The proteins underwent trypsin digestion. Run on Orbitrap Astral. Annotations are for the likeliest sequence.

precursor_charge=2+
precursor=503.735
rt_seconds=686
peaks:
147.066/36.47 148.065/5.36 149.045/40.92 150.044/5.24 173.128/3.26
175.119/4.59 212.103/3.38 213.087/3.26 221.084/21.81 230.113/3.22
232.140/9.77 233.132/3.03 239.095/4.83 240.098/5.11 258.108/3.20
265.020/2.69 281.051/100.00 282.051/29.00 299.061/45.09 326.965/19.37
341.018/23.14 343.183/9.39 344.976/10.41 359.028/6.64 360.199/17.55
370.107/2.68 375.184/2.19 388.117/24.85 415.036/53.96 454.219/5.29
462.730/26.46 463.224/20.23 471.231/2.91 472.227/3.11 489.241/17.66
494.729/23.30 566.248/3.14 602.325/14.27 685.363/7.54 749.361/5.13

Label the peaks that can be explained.
175.12 y1 | 232.14 y2 | 360.20 y3 | 489.24 y4 | 602.33 y5 | 749.36 y6 | 375.18 y6^2 | 258.11 b2 | 471.23 y4-H2O | 685.36 y6-CH4SO | 343.18 y6-CH4SO^2 | 240.10 b2-H2O | 388.12 b3-NH3 | 230.11 a2 | 494.73 p-H2O^2

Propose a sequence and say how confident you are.
QEM[Oxidation]LEQGR, probability 0.99